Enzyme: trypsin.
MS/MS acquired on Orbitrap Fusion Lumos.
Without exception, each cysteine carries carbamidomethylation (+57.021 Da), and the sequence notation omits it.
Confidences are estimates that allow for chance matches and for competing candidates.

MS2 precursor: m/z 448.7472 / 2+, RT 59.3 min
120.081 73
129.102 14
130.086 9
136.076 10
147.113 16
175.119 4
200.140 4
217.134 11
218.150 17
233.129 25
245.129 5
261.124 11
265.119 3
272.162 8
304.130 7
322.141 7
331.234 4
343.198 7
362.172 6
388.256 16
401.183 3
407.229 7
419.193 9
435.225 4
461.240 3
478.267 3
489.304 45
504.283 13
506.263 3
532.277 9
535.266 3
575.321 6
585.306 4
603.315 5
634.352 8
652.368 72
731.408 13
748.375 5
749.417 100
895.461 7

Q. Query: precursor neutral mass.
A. Take the m/z, subtract 1.00728, multiply what remains by 2, and you get 895.480 Da.

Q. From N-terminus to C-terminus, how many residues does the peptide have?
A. A total of 8 residues.

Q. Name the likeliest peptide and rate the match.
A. FPYTGLAK
Match confidence: firm

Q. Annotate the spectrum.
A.
F immonium 120.081
y(1)-H2O 129.102
y(1)-NH3 130.086
Y immonium 136.076
y(1) 147.113
y(2)-H2O 200.140
a(2) 217.134
y(2) 218.150
internal-PY-CO 233.129
b(2) 245.129
internal-PY 261.124
internal-YT 265.119
internal-TGL 272.162
internal-YTG-H2O 304.130
internal-YTG 322.141
y(3) 331.234
internal-TGLA 343.198
internal-PYT 362.172
y(4) 388.256
internal-PYTG 419.193
internal-YTGL 435.225
y(5) 489.304
internal-PYTGL 532.277
internal-PYTGLA 603.315
y(6)-H2O 634.352
y(6) 652.368
y(7)-H2O 731.408
y(7) 749.417

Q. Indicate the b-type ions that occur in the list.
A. b2.

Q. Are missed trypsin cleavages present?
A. Zero missed sites.

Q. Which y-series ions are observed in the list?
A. y1, y2, y3, y4, y5, y6 and y7.